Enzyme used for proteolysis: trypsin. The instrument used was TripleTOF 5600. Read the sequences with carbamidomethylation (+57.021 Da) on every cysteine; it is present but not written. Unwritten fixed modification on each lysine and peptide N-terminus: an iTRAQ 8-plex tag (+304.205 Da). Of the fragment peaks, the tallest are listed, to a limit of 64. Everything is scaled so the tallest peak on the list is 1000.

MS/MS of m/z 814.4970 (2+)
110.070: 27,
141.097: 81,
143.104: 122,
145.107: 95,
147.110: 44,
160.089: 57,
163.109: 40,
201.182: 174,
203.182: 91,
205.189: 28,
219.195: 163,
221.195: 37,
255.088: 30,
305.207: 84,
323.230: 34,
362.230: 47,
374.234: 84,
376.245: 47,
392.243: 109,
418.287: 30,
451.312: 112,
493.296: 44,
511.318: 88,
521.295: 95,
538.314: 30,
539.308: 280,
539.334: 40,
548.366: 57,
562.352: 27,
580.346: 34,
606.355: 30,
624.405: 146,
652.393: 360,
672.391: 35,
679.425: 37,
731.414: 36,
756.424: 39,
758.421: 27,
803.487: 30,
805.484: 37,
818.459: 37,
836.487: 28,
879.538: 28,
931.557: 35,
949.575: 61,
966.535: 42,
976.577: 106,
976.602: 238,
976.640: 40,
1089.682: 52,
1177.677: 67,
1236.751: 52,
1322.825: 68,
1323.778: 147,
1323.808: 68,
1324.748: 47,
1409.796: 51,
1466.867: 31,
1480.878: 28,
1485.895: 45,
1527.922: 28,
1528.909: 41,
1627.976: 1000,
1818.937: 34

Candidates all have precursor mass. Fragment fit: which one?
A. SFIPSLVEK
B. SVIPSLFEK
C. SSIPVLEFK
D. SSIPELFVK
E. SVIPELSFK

A: SFIPSLVEK. Series b and y, matched ions: 12 for A, 4 for B, 4 for C, 6 for D and 4 for E.

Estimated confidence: very high, 99%
Peak identities:
- b1, 392.243
- y1, 451.312
- a2, 511.318
- b2-H2O, 521.295
- b2, 539.308
- y2-H2O, 562.352
- a3, 624.405
- b3, 652.393
- y3, 679.425
- precursor-H2O^2, 805.484
- b5-H2O, 818.459
- b5, 836.487
- y5, 879.538
- b6-H2O, 931.557
- b6, 949.575
- y6, 976.602
- y7, 1089.682
- b8, 1177.677
- y8, 1236.751
- precursor, 1627.976